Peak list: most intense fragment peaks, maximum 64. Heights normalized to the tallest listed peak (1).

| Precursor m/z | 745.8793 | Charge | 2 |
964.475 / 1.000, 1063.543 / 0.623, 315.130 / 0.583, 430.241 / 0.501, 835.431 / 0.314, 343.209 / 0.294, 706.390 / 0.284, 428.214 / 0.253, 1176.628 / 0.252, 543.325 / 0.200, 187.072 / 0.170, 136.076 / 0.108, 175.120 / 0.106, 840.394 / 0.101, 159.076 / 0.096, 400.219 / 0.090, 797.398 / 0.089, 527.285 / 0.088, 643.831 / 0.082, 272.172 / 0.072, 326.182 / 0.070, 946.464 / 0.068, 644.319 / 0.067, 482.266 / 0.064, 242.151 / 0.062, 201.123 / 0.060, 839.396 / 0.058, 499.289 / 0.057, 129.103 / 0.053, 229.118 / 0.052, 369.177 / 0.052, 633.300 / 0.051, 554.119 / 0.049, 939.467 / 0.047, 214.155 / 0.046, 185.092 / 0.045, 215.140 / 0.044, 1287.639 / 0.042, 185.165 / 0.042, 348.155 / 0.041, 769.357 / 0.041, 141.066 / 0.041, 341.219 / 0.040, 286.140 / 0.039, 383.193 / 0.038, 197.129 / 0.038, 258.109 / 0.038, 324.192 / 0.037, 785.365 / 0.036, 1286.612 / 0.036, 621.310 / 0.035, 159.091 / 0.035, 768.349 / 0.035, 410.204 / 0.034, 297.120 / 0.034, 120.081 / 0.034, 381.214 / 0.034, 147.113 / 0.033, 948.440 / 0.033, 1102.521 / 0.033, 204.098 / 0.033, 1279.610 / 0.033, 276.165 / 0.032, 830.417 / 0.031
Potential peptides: {"GEQLVEEYLSPAR": 0.99}
PTMs: none | Molecular formula: C65H103N17O23 | Mass error: +1.9 ppm | Matched intensity: 78% | Bonds covered: 10 of 12 | From protein: Leucine-rich repeat-containing protein 56 (LRRC56, Q8IYG6) | Position in protein: 46-58 | Organism: Homo sapiens | Order not shown by the fragments: G1-E2, P11-A12
Matched peaks: Imm-Y 136.076 | a2 159.076 | y1 175.120 | internal-SP 185.092 | b2 187.072 | internal-LS 201.123 | internal-QL-CO 214.155 | internal-VE 229.118 | internal-QL 242.151 | internal-EQ 258.109 | b3-H2O 297.120 | b3 315.130 | y3-NH3 326.182 | internal-QLV 341.219 | y3 343.209 | a4 400.219 | b4-H2O 410.204 | b4 428.214 | y4 430.241 | a5 499.289 | b5 527.285 | y5 543.325 | y6 706.390 | b7-NH3 768.349 | b7 785.365 | y7 835.431 | y8-H2O 946.464 | b8 948.440 | y8 964.475 | y9 1063.543 | y10 1176.628

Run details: Biological source: Homo sapiens. Fragmentation technique: HCD.